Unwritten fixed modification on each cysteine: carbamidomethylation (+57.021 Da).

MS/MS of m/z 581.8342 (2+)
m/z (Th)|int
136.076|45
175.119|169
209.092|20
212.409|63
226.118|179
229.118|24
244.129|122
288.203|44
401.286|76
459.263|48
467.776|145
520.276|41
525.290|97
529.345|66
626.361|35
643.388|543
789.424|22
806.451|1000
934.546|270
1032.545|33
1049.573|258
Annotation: 175.119 y1 +R | 288.203 y2 +L | 401.286 y3 +L | 529.345 y4 +Q | 643.388 y5 +N | 806.451 y6 +Y | 934.546 y7 +K | 467.776 y7++ | 1049.573 y8 +N[+0.9840] | 525.290 y8++ | 229.118 b2 +IN[+0.9840] | 520.276 b4 +KY | 626.361 y5-NH3 | 789.424 y6-NH3 | 459.263 y7-NH3++ | 1032.545 y8-NH3 | 244.129 internal-N[+0.9840]K | 136.076 immonium Y
Best hit: IN[+0.9840]KYNQLLR
Estimated probability: 0.99
Other possibilities: none close
Formula: C52H87N15O15; Calculated monoisotopic mass: 1161.6506 Da; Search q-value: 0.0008; Neutral mass: 1161.654 Da

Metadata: Enzymatic digestion was performed using trypsin. The instrument in this experiment was Q Exactive HF.